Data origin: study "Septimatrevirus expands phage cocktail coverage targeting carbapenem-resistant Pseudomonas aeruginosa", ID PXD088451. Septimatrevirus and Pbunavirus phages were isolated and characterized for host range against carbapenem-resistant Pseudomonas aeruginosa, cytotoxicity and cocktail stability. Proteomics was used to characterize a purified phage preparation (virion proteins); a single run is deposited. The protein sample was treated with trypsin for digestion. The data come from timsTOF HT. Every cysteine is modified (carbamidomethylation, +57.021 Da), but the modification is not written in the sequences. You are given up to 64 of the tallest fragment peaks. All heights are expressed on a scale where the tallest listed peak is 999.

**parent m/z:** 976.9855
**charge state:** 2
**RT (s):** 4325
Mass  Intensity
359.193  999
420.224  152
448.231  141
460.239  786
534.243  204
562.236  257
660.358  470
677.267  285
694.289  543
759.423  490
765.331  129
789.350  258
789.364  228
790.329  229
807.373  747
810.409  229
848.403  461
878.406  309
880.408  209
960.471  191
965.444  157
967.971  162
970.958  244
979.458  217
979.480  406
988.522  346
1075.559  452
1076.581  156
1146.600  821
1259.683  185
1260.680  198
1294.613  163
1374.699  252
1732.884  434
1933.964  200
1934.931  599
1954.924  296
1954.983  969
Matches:
1) GYINMDIASTQVSITPDK, firm, 99%
Bonds covered: 11 of 17
Precursor neutral mass: 1951.956 Da
Order taken from the database: G1-Y2, N4-M5, T10-Q11, S13-I14, P16-K18
Marked peaks: 359.19 [y3], 460.24 [y4], 660.36 [y6], 759.42 [y7], 988.52 [y9], 1075.56 [y10], 1146.60 [y11], 1259.68 [y12], 1374.70 [y13], 810.41 [y15^2], 1732.88 [y16], 694.29 [b6], 807.37 [b7], 878.41 [b8], 965.44 [b9], 562.24 [b5-NH3], 677.27 [b6-NH3], 789.36 [b7-H2O], 790.33 [b7-NH3], 967.97 [precursor-H2O^2], 1260.68 [y12 M+1]